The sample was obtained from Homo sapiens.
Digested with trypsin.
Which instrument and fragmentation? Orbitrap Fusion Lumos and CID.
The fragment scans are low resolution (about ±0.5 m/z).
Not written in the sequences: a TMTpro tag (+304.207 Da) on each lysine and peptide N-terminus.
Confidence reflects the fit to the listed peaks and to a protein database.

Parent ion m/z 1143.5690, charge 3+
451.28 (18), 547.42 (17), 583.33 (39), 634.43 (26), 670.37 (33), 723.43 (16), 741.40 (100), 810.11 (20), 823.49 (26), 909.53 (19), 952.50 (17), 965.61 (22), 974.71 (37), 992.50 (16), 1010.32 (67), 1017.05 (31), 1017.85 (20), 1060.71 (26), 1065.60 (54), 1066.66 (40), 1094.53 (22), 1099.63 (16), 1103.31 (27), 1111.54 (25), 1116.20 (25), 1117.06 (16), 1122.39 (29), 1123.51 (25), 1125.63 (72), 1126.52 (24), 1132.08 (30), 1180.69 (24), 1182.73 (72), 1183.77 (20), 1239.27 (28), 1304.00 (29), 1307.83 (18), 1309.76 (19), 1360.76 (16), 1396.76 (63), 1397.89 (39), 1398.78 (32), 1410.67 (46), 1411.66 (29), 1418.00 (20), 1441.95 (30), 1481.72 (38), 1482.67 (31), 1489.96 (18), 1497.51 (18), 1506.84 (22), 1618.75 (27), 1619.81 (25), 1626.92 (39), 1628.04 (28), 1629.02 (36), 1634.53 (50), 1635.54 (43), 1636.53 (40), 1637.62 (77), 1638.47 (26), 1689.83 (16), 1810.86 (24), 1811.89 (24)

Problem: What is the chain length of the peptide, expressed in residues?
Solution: 27 residues in total.

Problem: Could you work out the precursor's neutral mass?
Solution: Mass (neutral) 3427.685 Da, computed as (m/z − 1.00728) × 3.

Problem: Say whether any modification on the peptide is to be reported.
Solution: Negative.

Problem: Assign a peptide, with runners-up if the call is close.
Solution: LESPSFTGTGDTEIAHATEDLENNGSK, probability 0.99

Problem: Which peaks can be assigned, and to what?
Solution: 741.40: y11 2+; 1010.32: b17 2+; 1396.76: b11; 1065.60: y7; 1410.67: y10; 1397.89: b11 13C; 1626.92: b13; 1481.72: y11; 974.71: b16 2+; 1017.05: y16 2+; 1482.67: y11 13C; 1441.95: y25 2+; 1304.00: b22 2+; 1411.66: y10 13C; 1239.27: b21 2+; 1628.04: b13 13C; 1618.75: y12; 1103.31: y18 2+; 634.43: b3; 823.49: y5; 1060.71: b18 2+; 1619.81: y12 13C; 1116.20: b19-H2O 2+; 1810.86: b15; 1811.89: b15 13C; 1180.69: y8; 965.61: b6; 810.11: y12 2+; 1418.00: b24 2+; 1309.76: y9; 1489.96: b26 2+; 451.28: y1; 547.42: b2; 952.50: y6; 1360.76: b23 2+; 1689.83: y13

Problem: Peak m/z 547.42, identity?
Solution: m/z 547.42 is b2: the first 2 residues (LE), charge 1+.

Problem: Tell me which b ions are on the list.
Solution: b2, b3, b6, b11, b13, b15, b16, b17, b18, b21, b22, b23, b24 and b26.